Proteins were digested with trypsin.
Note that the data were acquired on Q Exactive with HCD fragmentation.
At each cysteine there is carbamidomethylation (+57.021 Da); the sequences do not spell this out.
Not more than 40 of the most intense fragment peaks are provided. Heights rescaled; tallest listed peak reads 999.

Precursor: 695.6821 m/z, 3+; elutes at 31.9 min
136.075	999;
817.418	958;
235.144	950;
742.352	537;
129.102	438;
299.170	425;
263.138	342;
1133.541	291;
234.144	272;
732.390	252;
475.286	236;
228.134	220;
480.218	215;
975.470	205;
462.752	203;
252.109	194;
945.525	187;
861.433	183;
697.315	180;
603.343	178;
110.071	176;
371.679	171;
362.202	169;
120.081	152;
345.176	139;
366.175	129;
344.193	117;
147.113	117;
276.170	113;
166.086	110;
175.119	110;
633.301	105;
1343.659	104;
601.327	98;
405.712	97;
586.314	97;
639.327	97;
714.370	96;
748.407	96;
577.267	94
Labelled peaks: {"Y immonium": 136.08, "a2": 235.14, "b6": 742.35, "y1-H2O": 129.10, "b2": 263.14, "y10": 1133.54, "y2": 234.14, "y6": 732.39, "y4": 475.29, "internal-EVHN": 480.22, "y8": 975.47, "internal-HN": 252.11, "y7": 861.43, "y5": 603.34, "H immonium": 110.07, "b6^2": 371.68, "y3": 362.20, "y3-NH3": 345.18, "internal-EVH": 366.18, "y3-H2O": 344.19, "y1": 147.11, "y5-NH3": 586.31, "y6-H2O": 714.37}
Interpretation: YVEVHNPLSANEEQLQSK
Match confidence: confident
Calculated monoisotopic mass: 2084.0174 Da | Mass error: +3.4 ppm | Share of listed intensity explained: 66% | Bond coverage: 11 of 17 | Neutral mass: 2084.024 Da